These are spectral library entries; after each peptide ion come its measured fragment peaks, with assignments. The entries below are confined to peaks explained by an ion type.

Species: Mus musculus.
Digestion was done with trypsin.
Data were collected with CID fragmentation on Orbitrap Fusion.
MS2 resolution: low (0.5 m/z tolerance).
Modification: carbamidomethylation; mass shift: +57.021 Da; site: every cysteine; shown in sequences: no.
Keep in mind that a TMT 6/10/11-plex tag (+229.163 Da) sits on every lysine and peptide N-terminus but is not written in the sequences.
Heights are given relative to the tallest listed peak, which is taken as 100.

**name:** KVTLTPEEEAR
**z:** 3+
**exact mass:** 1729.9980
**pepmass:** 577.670
Ion m/z	RA %	Ion
246.2	43	y2
343.8	3	b2²⁺
375.3	15	y3
376.2	4	y3 M+1
451.0	14	b4²⁺
501.4	40	b5²⁺
504.3	12	y4
559.4	4	a1
571.8	16	parent-H2O³⁺
614.5	22	b7²⁺
678.9	32	b8²⁺
730.4	26	y6
743.5	100	b9²⁺
778.9	13	b10²⁺
831.5	10	y7
900.8	4	b4
944.6	3	y8
1001.8	12	b5
1045.6	6	y9
//
Conf.: confident

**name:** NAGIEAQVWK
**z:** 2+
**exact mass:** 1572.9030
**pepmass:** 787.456
Ion m/z	RA %	Ion
316.3	5	a1
344.3	29	b1
376.4	27	y1
415.3	12	b2
472.4	16	b3
557.4	16	a4
562.4	75	y2
563.3	7	y2 M+1
585.5	27	b4
661.5	31	y3
662.5	5	y3 M+1
714.5	72	b5
772.5	7	y4-NH3
778.8	100	parent-H2O²⁺
860.6	46	y5
913.6	32	b7
984.7	5	a8
989.7	29	y6
1012.7	75	b8
1159.8	31	y8
1198.9	24	b9
1230.9	20	y9
//
Conf.: confident